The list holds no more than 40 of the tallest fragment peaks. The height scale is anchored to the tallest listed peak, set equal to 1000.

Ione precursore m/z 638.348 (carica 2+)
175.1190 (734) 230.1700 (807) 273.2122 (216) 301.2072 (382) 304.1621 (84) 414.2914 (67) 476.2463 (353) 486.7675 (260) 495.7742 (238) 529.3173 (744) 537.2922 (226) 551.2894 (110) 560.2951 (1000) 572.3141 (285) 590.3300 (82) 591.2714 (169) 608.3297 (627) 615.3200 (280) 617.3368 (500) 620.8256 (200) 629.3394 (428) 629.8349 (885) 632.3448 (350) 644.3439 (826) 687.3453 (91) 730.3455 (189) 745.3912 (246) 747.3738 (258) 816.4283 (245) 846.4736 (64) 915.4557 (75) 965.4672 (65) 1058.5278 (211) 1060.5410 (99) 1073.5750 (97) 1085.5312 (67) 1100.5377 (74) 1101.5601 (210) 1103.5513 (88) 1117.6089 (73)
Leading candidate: [+229.1629]-ALDDTARER
Assignment confidence: very high
Could also be: nothing close
Monoisotopic mass: 1274.6782 Da
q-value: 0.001
Protein: Lamin-B1 (LMNB1, P20700)
Taxon: Homo sapiens
Measured neutral mass: 1274.681 Da
Stretches of unproven order: none
Interpreted peaks:
175.1190 (734)[y(1)] 230.1700 (807)[tag ion] 273.2122 (216)[a(1)] 301.2072 (382)[b(1)] 304.1621 (84)[y(2)] 414.2914 (67)[b(2)] 476.2463 (353)[unassigned] 486.7675 (260)[b(7)^2+] 495.7742 (238)[unassigned] 529.3173 (744)[b(3)] 537.2922 (226)[unassigned] 551.2894 (110)[b(8)^2+] 560.2951 (1000)[unassigned] 572.3141 (285)[unassigned] 590.3300 (82)[unassigned] 591.2714 (169)[unassigned] 608.3297 (627)[unassigned] 615.3200 (280)[y(5)-NH3] 617.3368 (500)[unassigned] 620.8256 (200)[unassigned] 629.3394 (428)[precursor-H2O^2+] 629.8349 (885)[precursor-NH3^2+] 632.3448 (350)[y(5)] 644.3439 (826)[b(4)] 687.3453 (91)[unassigned] 730.3455 (189)[y(6)-NH3] 745.3912 (246)[b(5)] 747.3738 (258)[y(6)] 816.4283 (245)[b(6)] 846.4736 (64)[unassigned] 915.4557 (75)[unassigned] 965.4672 (65)[unassigned] 1058.5278 (211)[unassigned] 1060.5410 (99)[unassigned] 1073.5750 (97)[unassigned] 1085.5312 (67)[unassigned] 1100.5377 (74)[unassigned] 1101.5601 (210)[unassigned] 1103.5513 (88)[unassigned] 1117.6089 (73)[unassigned]

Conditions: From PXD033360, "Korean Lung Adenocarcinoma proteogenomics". The sample was taken from Homo sapiens. Sample details: material: lung tissue; clinical group: never-smoker lung adenocarcinoma without EGFR or ALK alteration; extract: tryptic peptides, high-pH reversed-phase fraction, global proteome; fraction: 17. Digestion protease: trypsin. Acquisition: HCD on Q Exactive.